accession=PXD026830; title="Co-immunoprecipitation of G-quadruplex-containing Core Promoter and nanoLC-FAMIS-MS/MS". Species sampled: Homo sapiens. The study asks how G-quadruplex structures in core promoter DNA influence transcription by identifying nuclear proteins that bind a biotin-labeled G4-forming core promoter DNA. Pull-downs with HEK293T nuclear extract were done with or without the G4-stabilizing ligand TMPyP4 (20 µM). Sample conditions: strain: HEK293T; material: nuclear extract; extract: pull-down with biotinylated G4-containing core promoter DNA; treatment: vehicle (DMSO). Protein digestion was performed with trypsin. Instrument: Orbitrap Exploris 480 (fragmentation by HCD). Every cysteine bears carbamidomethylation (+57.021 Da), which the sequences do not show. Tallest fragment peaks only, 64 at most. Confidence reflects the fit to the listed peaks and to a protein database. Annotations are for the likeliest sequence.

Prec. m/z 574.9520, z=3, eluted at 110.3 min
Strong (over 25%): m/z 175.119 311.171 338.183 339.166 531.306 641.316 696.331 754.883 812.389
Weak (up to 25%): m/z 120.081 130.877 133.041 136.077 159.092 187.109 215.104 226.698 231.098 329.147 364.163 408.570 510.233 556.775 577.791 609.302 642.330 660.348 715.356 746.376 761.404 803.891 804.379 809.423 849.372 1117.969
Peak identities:
175.119	y1 +R
531.306	y4 +GIW
660.348	y5 +E
761.404	y6 +T
754.883	y13++
812.389	y14++ +D
215.104	b2 +VD
329.147	b3 +N
641.316	b6 +IQA
849.372	b8 +GE(+21.98)
642.330	y5-H2O
746.376	y13-NH3++
803.891	y14-NH3++
187.109	a2
159.092	imm(W)
Peptide matches:
#1 VDNIQAGELTEGIWR plus a sodium ion in place of a proton (+21.982 Da), site not determined (prob. 0.90)
Species: Homo sapiens; Measured neutral mass: 1721.834 Da